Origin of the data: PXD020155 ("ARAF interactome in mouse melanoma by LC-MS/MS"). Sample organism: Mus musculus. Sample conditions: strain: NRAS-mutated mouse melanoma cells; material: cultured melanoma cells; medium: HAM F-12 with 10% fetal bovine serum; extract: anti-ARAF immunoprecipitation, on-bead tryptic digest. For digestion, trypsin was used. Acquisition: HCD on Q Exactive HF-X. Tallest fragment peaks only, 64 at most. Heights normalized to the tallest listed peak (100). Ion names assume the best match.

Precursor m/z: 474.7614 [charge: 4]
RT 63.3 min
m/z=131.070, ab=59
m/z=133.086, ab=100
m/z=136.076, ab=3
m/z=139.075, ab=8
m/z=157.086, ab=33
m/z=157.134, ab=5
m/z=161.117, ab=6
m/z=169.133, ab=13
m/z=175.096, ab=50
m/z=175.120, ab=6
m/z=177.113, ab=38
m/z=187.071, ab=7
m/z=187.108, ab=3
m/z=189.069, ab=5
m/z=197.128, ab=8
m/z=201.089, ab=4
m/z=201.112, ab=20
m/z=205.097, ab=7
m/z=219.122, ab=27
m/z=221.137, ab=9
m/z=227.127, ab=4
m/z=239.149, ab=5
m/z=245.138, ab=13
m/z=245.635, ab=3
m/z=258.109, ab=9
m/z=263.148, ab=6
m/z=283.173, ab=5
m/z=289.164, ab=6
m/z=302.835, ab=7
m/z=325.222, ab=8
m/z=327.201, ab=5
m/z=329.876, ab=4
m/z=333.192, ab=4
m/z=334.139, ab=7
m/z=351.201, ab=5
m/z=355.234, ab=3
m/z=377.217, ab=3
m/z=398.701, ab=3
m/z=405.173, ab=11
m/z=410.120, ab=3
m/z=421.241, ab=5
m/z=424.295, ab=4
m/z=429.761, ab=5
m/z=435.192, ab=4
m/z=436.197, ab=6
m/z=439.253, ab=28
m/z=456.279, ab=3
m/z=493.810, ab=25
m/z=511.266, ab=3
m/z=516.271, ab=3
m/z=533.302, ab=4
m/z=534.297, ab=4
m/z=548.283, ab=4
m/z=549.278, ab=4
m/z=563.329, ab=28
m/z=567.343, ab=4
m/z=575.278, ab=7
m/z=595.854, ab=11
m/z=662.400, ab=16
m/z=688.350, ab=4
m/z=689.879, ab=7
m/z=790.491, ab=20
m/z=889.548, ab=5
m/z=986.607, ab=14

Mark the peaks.
136.076 [imm Y], 205.097 [b2+], 258.109 [GEA internal], 325.222 [PVK internal], 334.139 [b3+], 405.173 [b4+], 493.810 [y8++], 563.329 [y4+], 567.343 [y9++], 575.278 [b6+], 595.854 [y10++], 662.400 [y5+], 689.879 [y12++], 790.491 [y6+], 889.548 [y7+], 986.607 [y8+]

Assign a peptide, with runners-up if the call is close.
FGEAIGMGFPVKVPYRK (secure)

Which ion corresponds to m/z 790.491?
The ion observed at m/z 790.491 is y6+. It represents the last 6 residues (KVPYRK), charge 1+.

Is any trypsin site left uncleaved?
2; cleavage was missed after K12 and R16.

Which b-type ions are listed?
b2, b3, b4 and b6.